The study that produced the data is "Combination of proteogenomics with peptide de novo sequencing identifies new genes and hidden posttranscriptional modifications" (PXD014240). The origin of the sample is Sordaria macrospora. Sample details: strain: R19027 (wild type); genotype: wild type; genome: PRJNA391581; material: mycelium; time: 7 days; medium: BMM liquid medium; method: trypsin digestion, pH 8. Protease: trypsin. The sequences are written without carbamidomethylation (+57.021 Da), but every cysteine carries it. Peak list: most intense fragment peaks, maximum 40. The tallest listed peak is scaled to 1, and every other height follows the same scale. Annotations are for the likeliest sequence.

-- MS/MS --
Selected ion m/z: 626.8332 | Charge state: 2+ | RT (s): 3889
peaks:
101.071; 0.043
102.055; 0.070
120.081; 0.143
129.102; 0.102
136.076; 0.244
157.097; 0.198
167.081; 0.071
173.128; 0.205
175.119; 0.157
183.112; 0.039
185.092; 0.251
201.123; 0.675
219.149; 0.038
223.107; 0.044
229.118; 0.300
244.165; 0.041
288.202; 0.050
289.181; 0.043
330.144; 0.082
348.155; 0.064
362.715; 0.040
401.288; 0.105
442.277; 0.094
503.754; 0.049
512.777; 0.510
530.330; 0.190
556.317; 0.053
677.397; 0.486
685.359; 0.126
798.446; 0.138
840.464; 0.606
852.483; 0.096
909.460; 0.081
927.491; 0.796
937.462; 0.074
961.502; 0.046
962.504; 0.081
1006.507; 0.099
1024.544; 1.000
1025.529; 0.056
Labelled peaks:
m/z 102.055: Imm-E
m/z 120.081: Imm-F
m/z 136.076: Imm-Y
m/z 157.097: PS-CO internal
m/z 167.081: PS-H2O internal
m/z 175.119: y_1
m/z 185.092: PS internal
m/z 201.123: a_2
m/z 229.118: b_2
m/z 288.202: y_2
m/z 330.144: PSY-H2O internal
m/z 348.155: PSY internal
m/z 401.288: y_3
m/z 512.777: y_8^2
m/z 530.330: y_4
m/z 677.397: y_5
m/z 840.464: y_6
m/z 927.491: y_7
m/z 1024.544: y_8
Proposed sequence: VEPSYFEILR
Match confidence: 99%
Modifications: none | Theoretical neutral mass: 1251.6499 Da | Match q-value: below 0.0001 | Organism: Sordaria macrospora | Neutral mass: 1251.652 Da